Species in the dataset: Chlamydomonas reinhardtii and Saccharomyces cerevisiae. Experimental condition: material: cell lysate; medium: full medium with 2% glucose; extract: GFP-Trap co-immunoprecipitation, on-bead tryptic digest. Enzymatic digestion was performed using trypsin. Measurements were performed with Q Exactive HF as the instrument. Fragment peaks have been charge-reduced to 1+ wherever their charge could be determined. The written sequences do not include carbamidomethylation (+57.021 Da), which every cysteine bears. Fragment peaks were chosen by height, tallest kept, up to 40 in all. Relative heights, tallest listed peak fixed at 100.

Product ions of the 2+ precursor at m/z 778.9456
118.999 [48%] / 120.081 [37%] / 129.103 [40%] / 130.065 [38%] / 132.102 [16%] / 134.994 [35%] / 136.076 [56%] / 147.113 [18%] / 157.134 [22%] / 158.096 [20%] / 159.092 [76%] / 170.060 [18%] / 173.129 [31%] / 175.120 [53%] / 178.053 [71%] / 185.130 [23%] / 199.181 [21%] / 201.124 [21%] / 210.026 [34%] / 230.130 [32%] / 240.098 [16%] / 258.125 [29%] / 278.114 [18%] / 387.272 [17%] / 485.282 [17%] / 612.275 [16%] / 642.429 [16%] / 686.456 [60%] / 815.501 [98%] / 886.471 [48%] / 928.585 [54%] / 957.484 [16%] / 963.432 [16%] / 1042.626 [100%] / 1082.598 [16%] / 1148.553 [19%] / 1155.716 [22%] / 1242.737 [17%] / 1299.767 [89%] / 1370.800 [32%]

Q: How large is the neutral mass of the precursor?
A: That works out to 1555.877 Da: (m/z − 1.00728) × 2.

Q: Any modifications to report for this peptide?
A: The answer is no.

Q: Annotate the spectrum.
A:
159.092 → Imm-W
173.129 → int. SL-CO
175.120 → y1
201.124 → int. SL
230.130 → a2
258.125 → b2
387.272 → y3
612.275 → b6-NH3
686.456 → y6
815.501 → y7
928.585 → y8
1042.626 → y9
1155.716 → y10
1242.737 → y11
1299.767 → y12
1370.800 → y13

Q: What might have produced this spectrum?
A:
1. WAGSLNLESIVLVR (high)

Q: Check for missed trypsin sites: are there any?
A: None present.